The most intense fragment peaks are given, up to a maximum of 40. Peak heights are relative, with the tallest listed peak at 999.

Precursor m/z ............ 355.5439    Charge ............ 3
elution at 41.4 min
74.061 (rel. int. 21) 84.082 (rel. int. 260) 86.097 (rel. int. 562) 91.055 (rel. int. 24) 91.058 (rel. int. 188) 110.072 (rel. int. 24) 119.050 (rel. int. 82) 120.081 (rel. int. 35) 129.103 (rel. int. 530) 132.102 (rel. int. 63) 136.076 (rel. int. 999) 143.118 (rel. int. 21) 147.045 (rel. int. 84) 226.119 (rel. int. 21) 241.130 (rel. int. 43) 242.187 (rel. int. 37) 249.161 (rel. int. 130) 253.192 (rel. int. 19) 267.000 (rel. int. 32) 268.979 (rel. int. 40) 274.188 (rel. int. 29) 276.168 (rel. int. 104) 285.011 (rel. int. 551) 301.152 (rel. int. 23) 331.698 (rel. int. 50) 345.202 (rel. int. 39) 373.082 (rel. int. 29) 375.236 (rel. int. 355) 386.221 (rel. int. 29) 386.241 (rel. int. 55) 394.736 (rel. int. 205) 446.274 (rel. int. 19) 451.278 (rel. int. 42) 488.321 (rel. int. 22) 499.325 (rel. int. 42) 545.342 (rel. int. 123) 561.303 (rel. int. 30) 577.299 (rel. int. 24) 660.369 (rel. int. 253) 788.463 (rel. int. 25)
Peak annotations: 274.19 y2; 375.24 y3; 488.32 y4; 545.34 y5; 660.37 y6; 788.46 y7; 394.74 y7++; 451.28 y8++; 577.30 b5; 386.22 y7-NH3++; 249.16 a2; 242.19 int(IK); 301.15 int(KDG); 74.06 immonium T; 84.08 immonium K-NH3; 86.10 immonium L/I; 136.08 immonium Y
Possible peptides:
1. YIKDGITRV 0.99
Chemical formula: C48H81N13O14 | Precursor error: +6.8 ppm | Cleavages seen: 7 of 8 | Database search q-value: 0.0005 | Order not fixed by the main ion series: R8-V9

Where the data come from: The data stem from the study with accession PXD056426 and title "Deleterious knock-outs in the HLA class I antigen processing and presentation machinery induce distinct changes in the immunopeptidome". The sample derives from Homo sapiens. No digest: the peptides were measured without adding a protease. How were the spectra acquired? On Q Exactive HF, using HCD.